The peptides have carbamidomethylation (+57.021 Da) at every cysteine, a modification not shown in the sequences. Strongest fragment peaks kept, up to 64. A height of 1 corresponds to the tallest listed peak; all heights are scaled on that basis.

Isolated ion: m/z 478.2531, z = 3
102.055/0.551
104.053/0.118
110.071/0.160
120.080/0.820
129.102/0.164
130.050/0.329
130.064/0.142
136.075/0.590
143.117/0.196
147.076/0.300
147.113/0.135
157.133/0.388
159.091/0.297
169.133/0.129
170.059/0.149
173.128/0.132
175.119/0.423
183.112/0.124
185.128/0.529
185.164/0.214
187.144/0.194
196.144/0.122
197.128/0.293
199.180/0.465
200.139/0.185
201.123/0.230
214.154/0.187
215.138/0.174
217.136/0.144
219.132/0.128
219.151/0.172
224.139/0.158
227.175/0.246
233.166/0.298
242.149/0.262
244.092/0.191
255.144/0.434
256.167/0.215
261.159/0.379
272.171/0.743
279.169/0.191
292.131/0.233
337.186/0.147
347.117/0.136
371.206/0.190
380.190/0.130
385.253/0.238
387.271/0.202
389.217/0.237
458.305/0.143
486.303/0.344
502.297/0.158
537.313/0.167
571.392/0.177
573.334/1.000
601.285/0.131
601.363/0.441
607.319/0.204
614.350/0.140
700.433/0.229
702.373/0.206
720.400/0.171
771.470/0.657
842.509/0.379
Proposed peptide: QLFVNEESTIPR
Conf.: secure, 99%
Lower-ranked matches: n/a
Modified residues: none; Formula: C63H101N17O21; Calculated monoisotopic mass: 1431.7358 Da; Matched intensity: 33%; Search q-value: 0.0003; Protein: Polymeric immunoglobulin receptor (PIGR, P01833); Precursor neutral mass: 1431.737 Da; Cleavage: one end was not made by the enzyme
Identified fragments:
102.055/0.551 "imm E"
104.053/0.118 "?"
110.071/0.160 "?"
120.080/0.820 "imm F"
129.102/0.164 "?"
130.050/0.329 "?"
130.064/0.142 "?"
136.075/0.590 "?"
143.117/0.196 "?"
147.076/0.300 "?"
147.113/0.135 "?"
157.133/0.388 "?"
159.091/0.297 "?"
169.133/0.129 "?"
170.059/0.149 "?"
173.128/0.132 "?"
175.119/0.423 "y1"
183.112/0.124 "?"
185.128/0.529 "?"
185.164/0.214 "?"
187.144/0.194 "?"
196.144/0.122 "?"
197.128/0.293 "?"
199.180/0.465 "?"
200.139/0.185 "?"
201.123/0.230 "?"
214.154/0.187 "a2"
215.138/0.174 "?"
217.136/0.144 "?"
219.132/0.128 "?"
219.151/0.172 "?"
224.139/0.158 "b2-H2O"
227.175/0.246 "?"
233.166/0.298 "?"
242.149/0.262 "b2"
244.092/0.191 "?"
255.144/0.434 "y2-NH3"
256.167/0.215 "?"
261.159/0.379 "?"
272.171/0.743 "y2"
279.169/0.191 "?"
292.131/0.233 "?"
337.186/0.147 "?"
347.117/0.136 "?"
371.206/0.190 "b3-H2O"
380.190/0.130 "?"
385.253/0.238 "y3"
387.271/0.202 "?"
389.217/0.237 "b3"
458.305/0.143 "?"
486.303/0.344 "y4"
502.297/0.158 "?"
537.313/0.167 "?"
571.392/0.177 "?"
573.334/1.000 "y5"
601.285/0.131 "?"
601.363/0.441 "?"
607.319/0.204 "?"
614.350/0.140 "?"
700.433/0.229 "?"
702.373/0.206 "y6"
720.400/0.171 "?"
771.470/0.657 "?"
842.509/0.379 "?"

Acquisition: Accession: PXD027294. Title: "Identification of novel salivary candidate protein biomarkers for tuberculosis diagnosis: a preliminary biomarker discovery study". The specimen is from Homo sapiens. The sample: material: saliva. Digestion was done with trypsin. MS2 spectra: HCD, acquired on Q Exactive.